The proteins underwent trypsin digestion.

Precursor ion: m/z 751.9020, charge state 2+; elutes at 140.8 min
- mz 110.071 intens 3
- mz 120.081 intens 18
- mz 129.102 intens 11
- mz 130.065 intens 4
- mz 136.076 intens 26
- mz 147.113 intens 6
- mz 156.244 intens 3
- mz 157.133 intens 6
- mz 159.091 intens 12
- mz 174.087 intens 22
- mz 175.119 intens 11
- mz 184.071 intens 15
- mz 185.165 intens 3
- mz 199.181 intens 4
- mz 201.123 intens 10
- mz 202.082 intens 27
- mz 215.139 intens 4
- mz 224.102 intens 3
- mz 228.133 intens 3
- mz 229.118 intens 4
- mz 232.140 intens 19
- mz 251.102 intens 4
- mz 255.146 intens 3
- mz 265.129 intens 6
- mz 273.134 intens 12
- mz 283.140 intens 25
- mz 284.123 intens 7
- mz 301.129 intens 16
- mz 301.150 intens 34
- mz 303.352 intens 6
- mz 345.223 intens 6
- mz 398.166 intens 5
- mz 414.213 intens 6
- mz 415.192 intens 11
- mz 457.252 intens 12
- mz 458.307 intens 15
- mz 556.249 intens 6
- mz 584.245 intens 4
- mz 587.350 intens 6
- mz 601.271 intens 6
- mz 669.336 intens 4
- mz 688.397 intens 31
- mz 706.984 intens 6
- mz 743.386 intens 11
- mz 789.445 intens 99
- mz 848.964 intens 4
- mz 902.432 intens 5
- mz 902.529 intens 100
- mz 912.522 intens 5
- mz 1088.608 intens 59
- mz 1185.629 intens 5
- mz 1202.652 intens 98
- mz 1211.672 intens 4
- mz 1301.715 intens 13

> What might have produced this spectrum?
NSVNWLTTELLGR
Estimated confidence: 0.99

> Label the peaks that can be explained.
{"y1": 175.119, "y2": 232.140, "y3": 345.223, "y4": 458.307, "y5": 587.350, "y6": 688.397, "y7": 789.445, "y8": 902.529, "y9": 1088.608, "y10": 1202.652, "y11": 1301.715, "b2": 202.082, "b3": 301.150, "b4": 415.192, "b5": 601.271, "y10-NH3": 1185.629, "b2-H2O": 184.071, "b3-H2O": 283.140, "b3-NH3": 284.123, "b4-NH3": 398.166, "b5-NH3": 584.245, "a2": 174.087, "p-NH3^2+": 743.386, "int. LT": 215.139, "int. NW-CO": 273.134, "int. NW": 301.129, "int. NWL": 414.213, "W immonium": 159.091}